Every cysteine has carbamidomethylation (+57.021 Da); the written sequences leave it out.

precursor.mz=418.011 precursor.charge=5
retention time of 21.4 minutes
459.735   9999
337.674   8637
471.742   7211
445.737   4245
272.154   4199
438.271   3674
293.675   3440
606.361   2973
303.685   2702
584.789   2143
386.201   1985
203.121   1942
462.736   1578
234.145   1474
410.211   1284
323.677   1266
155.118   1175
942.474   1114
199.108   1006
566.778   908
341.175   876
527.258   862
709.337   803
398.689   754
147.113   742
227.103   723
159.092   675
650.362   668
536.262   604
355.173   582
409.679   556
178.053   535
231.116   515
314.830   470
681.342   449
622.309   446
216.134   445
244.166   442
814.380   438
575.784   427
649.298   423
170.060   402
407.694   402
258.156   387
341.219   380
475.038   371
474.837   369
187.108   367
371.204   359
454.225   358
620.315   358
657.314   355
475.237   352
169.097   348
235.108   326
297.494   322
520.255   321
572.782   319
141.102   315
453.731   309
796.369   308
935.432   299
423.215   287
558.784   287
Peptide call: RRTEMPFPEPSRGSSHSK (confidence 99%)
Chemical formula: C87H140N30O28S
Explained intensity: 54%
Observed mass: 2085.019 Da
Order taken from the database: R1-E4, S11-S15
Assignments: y(1) (147.113), internal PE-CO (199.108), y(2)-H2O (216.134), internal PE (227.103), y(2) (234.145), internal RT (258.156), b(4)²⁺ (272.154), y(9)³⁺ (314.830), b(5)²⁺ (337.674), y(3) (371.204), b(6)²⁺ (386.201), y(8)²⁺ (423.215), b(7)²⁺ (459.735), y(9)-H2O²⁺ (462.736), y(9)²⁺ (471.742), y(5)-H2O (527.258), y(10)²⁺ (536.262), b(9)²⁺ (572.782), y(11)-H2O²⁺ (575.784), y(11)²⁺ (584.789), b(5)-NH3 (657.314), y(9) (942.474)

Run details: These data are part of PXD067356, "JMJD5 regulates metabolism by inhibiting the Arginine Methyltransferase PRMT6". Species listed for the study: Homo sapiens and Mus musculus. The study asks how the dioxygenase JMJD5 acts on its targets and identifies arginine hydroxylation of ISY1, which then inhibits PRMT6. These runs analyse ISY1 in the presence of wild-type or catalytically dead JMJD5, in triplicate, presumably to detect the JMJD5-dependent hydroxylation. Sample conditions: genotype: JMJD5 wild type. The peptides come from proteins digested with trypsin. Measured on Orbitrap Fusion Lumos (HCD).